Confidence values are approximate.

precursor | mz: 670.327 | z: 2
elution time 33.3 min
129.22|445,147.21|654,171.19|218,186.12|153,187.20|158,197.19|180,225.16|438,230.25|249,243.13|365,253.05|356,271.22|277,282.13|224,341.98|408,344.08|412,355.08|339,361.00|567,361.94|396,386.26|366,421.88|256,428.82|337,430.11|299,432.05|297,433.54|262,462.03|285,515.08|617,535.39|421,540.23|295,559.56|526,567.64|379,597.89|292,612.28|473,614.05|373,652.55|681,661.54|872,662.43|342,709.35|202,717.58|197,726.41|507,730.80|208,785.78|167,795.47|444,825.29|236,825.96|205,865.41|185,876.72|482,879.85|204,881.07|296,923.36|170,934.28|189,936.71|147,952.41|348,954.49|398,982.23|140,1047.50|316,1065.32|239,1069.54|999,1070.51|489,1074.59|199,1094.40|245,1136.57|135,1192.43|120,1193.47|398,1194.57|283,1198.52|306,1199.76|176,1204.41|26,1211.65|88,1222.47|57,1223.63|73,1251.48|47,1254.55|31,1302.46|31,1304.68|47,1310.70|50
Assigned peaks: {"y1 +K": 147.21, "y5": 612.28, "y6 +N": 726.41, "y7 +V": 825.29, "y8 +E": 954.49, "y9 +D": 1069.54, "y9++": 535.39, "y10 +E": 1198.52, "b2 +[+42.0106]-VE": 271.22, "b3 +D": 386.26, "b4 +E": 515.08, "b7 +VNH": 865.41, "b8 +S": 952.41, "b9 +I": 1065.32, "b10 +Q": 1193.47, "y6-NH3": 709.35, "b2-H2O": 253.05, "b8-H2O": 934.28, "b9-H2O": 1047.50, "a2": 243.13, "prec-H2O++": 661.54, "y9 iso1": 1070.51, "b10 iso1": 1194.57}
Assignment: [+42.0106]-VEDEVNHSIQK
Probability correct: 85%
Elemental formula: C56H90N16O22
Share of listed intensity explained: 43%
Cleavages seen: 10 of 10
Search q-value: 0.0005
Source protein: Tetraspanin (tspan3a, Q4V915)
Position in protein: 111-121
Organism: Danio rerio
Neutral mass: 1338.639 Da

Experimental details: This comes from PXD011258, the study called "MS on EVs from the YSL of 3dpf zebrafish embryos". The biological source of the sample is Danio rerio. Peptides were generated by digestion with trypsin. Instrument: LTQ Orbitrap (fragmentation by HCD). Fragment m/z values are accurate only to about 0.5.